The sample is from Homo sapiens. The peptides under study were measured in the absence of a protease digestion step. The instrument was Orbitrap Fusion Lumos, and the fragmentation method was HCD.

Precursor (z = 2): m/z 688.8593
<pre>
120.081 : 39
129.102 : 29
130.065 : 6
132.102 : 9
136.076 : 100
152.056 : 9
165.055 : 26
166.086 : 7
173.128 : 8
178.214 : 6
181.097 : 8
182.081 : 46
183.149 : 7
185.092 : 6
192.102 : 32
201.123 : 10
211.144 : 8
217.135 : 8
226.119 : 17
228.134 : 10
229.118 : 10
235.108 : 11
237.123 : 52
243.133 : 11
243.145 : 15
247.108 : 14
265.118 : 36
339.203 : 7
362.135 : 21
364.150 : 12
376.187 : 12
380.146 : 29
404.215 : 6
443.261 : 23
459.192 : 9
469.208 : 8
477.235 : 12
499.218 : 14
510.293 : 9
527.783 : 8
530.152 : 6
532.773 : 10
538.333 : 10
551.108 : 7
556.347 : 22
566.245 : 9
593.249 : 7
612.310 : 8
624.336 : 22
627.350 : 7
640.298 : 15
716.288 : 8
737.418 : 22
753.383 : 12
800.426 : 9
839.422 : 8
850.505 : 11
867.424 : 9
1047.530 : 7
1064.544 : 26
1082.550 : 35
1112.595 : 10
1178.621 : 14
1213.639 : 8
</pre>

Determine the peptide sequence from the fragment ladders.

Neutral mass 1375.704 Da (precursor m/z 688.8593, 2+).

y series read C-terminus first; origin at water plus a proton (19.018):
y1 182.081: +163.063 = Y
y(n) 510.293: +328.212 = a gap, not read here
y(n) 624.336: +114.043 = N
y(n) 737.418: +113.082 = L/I
y(n) 850.505: +113.087 = L/I
y(n) 1112.595: +262.090 = a gap that may be D + F, or M + M (this step gives no order)
y(n) 1213.639: +101.044 = T
Last y -> MH+ (whole peptide): 163.07 = Y

Stepping through the b ions from the N-terminus, beginning from a proton (1.007):
b2 265.118: +264.111 = a gap that may be T + Y (this step gives no order)
b3 380.146: +115.028 = D
b5 640.298: +260.152 = a gap that may be F + L/I (this step gives no order)
b6 753.383: +113.085 = L/I
b7 867.424: +114.041 = N
b9 1082.550: +215.126 = a gap that may be K + S (this step gives no order)
The last b ion falls 276.15 short of MH+ minus water, which corresponds to a gap that may be L/I + Y (this step gives no order)

From b 380.146, y 850.505 and the neutral mass: 147.07 = F
From b 1082.550, y 182.081 and the neutral mass: 113.09 = L/I

That gives YTDFLLN[215.126]LY; these steps do not settle the rest. L stands for leucine or isoleucine, which have the same mass.

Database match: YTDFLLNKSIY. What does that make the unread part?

215.126 = KS (calculated 215.127)
Peptide mass: 1375.702 Da (calculated).

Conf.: 99%
Assigned peaks: 182.081 is y1, 510.293 is y4, 624.336 is y5, 737.418 is y6, 850.505 is y7, 1112.595 is y9, 1213.639 is y10, 265.118 is b2, 380.146 is b3, 640.298 is b5, 753.383 is b6, 867.424 is b7, 1082.550 is b9, 247.108 is b2-H2O, 362.135 is b3-H2O, 1064.544 is b9-H2O, 532.773 is b9-H2O 2+, 1178.621 is b10-NH3, 237.123 is a2, 173.128 is internal SI-CO, 201.123 is internal SI, 228.134 is internal LN, 243.145 is internal NK, 364.150 is internal TDF, 376.187 is internal DFL, 443.261 is internal LNKS, 477.235 is internal TDFL, 120.081 is imm. F, 136.076 is imm. Y